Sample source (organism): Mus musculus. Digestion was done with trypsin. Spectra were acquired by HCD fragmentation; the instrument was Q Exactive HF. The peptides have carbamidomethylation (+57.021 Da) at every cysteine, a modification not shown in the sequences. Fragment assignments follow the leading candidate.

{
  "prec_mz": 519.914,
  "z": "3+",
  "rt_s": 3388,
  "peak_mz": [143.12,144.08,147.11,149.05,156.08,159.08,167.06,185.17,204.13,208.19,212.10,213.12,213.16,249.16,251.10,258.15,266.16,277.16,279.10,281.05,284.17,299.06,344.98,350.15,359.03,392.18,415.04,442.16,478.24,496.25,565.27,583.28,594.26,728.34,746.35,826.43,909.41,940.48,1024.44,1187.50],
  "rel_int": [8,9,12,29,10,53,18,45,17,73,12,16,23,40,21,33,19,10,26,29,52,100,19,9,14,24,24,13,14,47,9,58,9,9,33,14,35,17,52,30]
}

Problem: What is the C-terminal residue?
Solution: Lysine, K.

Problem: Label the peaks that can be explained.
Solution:
147.11  y1
284.17  y2
496.25  y4
583.28  y5
746.35  y6
909.41  y7
1024.44  y8
1187.50  y9
594.26  y9++
159.08  b2
258.15  b3
266.16  y2-H2O
478.24  y4-H2O
565.27  y5-H2O
728.34  y6-H2O
185.17  VL-CO internal
213.16  VL internal
249.16  LY-CO internal
251.10  YS internal
277.16  LY internal
279.10  YD internal
350.15  PDH internal
392.18  LYD internal
442.16  YDY internal

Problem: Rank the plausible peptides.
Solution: SAVLYDYYSPDHK, probability 0.99

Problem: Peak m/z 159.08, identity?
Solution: mz=159.08; ion=b2; description=the first 2 residues (SA), charge 1+

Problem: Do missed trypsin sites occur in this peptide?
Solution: None were missed.

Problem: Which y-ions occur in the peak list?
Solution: y1, y2, y4, y5, y6, y7, y8 and y9.